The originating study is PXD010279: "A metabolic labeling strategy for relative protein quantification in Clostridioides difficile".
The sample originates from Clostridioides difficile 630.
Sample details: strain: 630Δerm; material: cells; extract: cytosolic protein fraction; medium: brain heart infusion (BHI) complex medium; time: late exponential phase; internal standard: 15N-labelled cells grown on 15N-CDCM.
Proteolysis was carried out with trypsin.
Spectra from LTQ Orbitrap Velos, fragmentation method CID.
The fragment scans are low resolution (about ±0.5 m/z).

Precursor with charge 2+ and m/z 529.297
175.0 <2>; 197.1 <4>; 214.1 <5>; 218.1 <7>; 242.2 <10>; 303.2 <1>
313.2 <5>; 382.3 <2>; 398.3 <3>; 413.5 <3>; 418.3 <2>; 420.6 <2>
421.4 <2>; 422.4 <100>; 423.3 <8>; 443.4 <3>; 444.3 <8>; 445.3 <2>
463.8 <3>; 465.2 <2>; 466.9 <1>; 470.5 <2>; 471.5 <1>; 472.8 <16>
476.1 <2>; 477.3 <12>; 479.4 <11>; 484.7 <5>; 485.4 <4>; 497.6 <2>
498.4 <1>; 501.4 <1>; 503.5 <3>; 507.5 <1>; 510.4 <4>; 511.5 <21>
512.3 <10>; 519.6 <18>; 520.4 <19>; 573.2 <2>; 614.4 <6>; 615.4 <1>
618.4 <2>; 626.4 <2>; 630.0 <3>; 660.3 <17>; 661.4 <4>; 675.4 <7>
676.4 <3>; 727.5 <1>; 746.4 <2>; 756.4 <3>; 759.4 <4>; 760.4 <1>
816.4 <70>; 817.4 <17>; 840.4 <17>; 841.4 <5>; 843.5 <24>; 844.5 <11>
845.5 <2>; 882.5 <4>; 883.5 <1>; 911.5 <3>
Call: LKGVSEPEAK [99%]
Monoisotopic mass: 1056.5815 Da; Backbone bonds with an ion: 8 of 9; Source protein: GMP synthase [glutamine-hydrolyzing] (guaA, Q18CT8); Location: 286-295; Observed mass: 1056.579 Da; Residues whose order the peaks leave open: P7-E8
Peak labels:
175.0 <2> <n/a>; 197.1 <4> <n/a>; 214.1 <5> <n/a>; 218.1 <7> <y(2)>; 242.2 <10> <b(2)>; 303.2 <1> <n/a>
313.2 <5> <n/a>; 382.3 <2> <n/a>; 398.3 <3> <b(4)>; 413.5 <3> <n/a>; 418.3 <2> <n/a>; 420.6 <2> <n/a>
421.4 <2> <n/a>; 422.4 <100> <n/a>; 423.3 <8> <n/a>; 443.4 <3> <n/a>; 444.3 <8> <y(4)>; 445.3 <2> <y(4) isotope>
463.8 <3> <n/a>; 465.2 <2> <n/a>; 466.9 <1> <n/a>; 470.5 <2> <n/a>; 471.5 <1> <n/a>; 472.8 <16> <y(9)++>
476.1 <2> <n/a>; 477.3 <12> <n/a>; 479.4 <11> <n/a>; 484.7 <5> <n/a>; 485.4 <4> <n/a>; 497.6 <2> <n/a>
498.4 <1> <n/a>; 501.4 <1> <n/a>; 503.5 <3> <n/a>; 507.5 <1> <n/a>; 510.4 <4> <n/a>; 511.5 <21> <n/a>
512.3 <10> <n/a>; 519.6 <18> <n/a>; 520.4 <19> <precursor-H2O++>; 573.2 <2> <y(5)>; 614.4 <6> <b(6)>; 615.4 <1> <b(6) isotope>
618.4 <2> <n/a>; 626.4 <2> <n/a>; 630.0 <3> <n/a>; 660.3 <17> <y(6)>; 661.4 <4> <y(6) isotope>; 675.4 <7> <n/a>
676.4 <3> <n/a>; 727.5 <1> <n/a>; 746.4 <2> <n/a>; 756.4 <3> <n/a>; 759.4 <4> <y(7)>; 760.4 <1> <y(7) isotope>
816.4 <70> <y(8)>; 817.4 <17> <y(8) isotope>; 840.4 <17> <b(8)>; 841.4 <5> <b(8) isotope>; 843.5 <24> <n/a>; 844.5 <11> <n/a>
845.5 <2> <n/a>; 882.5 <4> <n/a>; 883.5 <1> <n/a>; 911.5 <3> <b(9)>